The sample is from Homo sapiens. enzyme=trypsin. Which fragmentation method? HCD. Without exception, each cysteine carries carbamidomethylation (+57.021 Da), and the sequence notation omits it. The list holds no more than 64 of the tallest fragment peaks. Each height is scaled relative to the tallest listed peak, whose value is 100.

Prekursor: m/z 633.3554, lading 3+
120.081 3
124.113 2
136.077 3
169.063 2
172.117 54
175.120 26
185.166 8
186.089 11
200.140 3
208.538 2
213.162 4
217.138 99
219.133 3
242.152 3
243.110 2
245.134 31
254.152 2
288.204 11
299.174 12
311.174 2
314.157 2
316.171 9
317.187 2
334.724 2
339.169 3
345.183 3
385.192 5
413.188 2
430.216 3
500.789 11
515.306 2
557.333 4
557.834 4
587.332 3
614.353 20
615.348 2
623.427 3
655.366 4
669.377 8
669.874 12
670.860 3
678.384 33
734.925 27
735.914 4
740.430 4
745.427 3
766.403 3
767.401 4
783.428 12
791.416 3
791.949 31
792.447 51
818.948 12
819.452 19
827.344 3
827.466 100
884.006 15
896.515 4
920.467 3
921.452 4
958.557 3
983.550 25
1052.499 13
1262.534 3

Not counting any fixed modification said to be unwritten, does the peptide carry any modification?
No, none to report.

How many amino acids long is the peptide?
The peptide is 16 residues long.

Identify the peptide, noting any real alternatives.
MLANLQNISLQNNRLR
Reliability: 99%
Competing matches: none close

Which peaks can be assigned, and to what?
175.120 y1; 186.089 int. AN; 217.138 a2; 242.152 int. LQ; 243.110 int. QN; 245.134 b2; 288.204 y2; 299.174 int. LAN; 316.171 b3; 413.188 b4-NH3; 430.216 b4; 500.789 y8^2; 557.333 y9^2; 557.834 y9^2 isotope; 614.353 y10^2; 655.366 y5-NH3; 669.377 y11-H2O^2; 669.874 y11-NH3^2; 678.384 y11^2; 734.925 y12^2; 783.428 y6-NH3; 791.949 y13^2; 792.447 y13^2 isotope; 818.948 y14-NH3^2; 819.452 y14-NH3^2 isotope; 827.466 y14^2; 884.006 y15^2; 896.515 y7-NH3; 983.550 y8-NH3

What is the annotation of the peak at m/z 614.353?
m/z 614.353: y10^2, the last 10 residues (NISLQNNRLR), charge 2+.

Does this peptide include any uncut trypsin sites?
1, located after R14.

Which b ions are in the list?
b2, b3 and b4.